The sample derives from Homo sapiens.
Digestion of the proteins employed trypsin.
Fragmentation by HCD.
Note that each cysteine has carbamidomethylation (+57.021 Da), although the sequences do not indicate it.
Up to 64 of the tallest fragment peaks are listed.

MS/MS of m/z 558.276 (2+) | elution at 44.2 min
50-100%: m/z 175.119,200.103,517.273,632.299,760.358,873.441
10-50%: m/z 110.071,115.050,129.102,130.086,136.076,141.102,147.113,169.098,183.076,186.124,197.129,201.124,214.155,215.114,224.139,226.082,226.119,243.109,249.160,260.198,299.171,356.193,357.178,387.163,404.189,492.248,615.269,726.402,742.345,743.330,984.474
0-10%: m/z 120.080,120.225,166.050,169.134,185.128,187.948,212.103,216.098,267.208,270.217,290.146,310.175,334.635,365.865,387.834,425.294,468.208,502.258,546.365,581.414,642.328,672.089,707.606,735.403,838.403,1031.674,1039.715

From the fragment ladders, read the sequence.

Precursor: m/z 558.276; charge: 2+; neutral mass: 1114.537 Da.

In the y series, reading runs from the C-terminus and begins at water plus a proton (19.018):
y1 175.119: +156.101 = R
y2 290.146: +115.027 = D
y3 404.189: +114.043 = N
y4 517.273: +113.084 = L/I
y5 632.299: +115.026 = D
y6 760.358: +128.059 = Q
y7 873.441: +113.083 = L/I
Delta mass, final y ion to intact peptide (MH+): 242.10 = a gap, perhaps N + Q

From a start of one proton (1.007), the b ions read from the N-terminal end:
b? 115.050: +114.043 = possibly N, or G + G
b? 243.109: +128.059 = Q
b? 356.193: +113.084 = L/I

Reading, N- to C-terminus: (114.043 Da)QLQDLNDR (unresolved stretches are given as masses). Read L as L or I.

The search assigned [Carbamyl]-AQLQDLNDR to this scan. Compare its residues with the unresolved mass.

114.043 = [Carbamyl]-A (calculated 114.043)
Its calculated mass is 1114.537 Da, and the precursor gives 1114.537.

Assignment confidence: 0.99
Interpreted peaks: 115.05 b1, 175.12 y1, 215.11 a2, 226.08 b2-NH3, 243.11 b2, 290.15 y2, 356.19 b3, 357.18 internal LQD, 387.16 y3-NH3, 404.19 y3, 492.25 y8-H2O++, 517.27 y4, 615.27 y5-NH3, 632.30 y5, 742.35 y6-H2O, 743.33 y6-NH3, 760.36 y6, 873.44 y7, 984.47 y8-NH3